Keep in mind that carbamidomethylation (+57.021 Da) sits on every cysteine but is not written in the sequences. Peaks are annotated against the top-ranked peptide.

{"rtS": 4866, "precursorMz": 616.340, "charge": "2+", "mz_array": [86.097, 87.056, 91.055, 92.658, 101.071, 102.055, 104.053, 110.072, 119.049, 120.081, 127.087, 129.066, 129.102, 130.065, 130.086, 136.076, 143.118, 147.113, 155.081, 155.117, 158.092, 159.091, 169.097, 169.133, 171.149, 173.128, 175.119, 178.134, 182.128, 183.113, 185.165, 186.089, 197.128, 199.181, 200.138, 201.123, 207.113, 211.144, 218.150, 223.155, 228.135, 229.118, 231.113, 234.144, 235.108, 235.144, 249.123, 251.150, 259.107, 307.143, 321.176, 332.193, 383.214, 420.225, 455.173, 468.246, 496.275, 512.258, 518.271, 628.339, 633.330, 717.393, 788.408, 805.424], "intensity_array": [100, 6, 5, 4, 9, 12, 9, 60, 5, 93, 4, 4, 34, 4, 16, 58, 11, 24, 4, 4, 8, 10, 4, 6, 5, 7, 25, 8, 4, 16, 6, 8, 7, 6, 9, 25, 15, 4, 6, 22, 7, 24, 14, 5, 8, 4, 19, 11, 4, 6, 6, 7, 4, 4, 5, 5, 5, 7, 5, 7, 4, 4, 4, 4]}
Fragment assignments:
mz,ion
147.11,y1
234.14,y2
321.18,y3
468.25,y4
251.15,b2
129.10,y1-H2O
130.09,y1-NH3
633.33,b6-H2O
223.16,a2
201.12,internal-LD-CO
207.11,internal-FS-CO
229.12,internal-LD
235.11,internal-FS
86.10,L/I immonium
110.07,H immonium
120.08,F immonium
Possible identities:
1) HLDALTLFSSK - almost certain, 99%
Mods: none
Explained intensity: 54%
Bonds covered: 5 of 10
Organism: Homo sapiens
Observed mass: 1230.665 Da
Residues the ladder does not order: H1-L2, D3-L7

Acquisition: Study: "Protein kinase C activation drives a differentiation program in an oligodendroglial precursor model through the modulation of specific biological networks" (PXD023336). The sample was sourced from Homo sapiens. Conditions of this sample: strain: MO3.13 oligodendroglial cell line; material: cells; treatment: untreated control; medium: DMEM high glucose with 10% FBS. Peptides were produced with trypsin as the protease. Acquired on Q Exactive with HCD.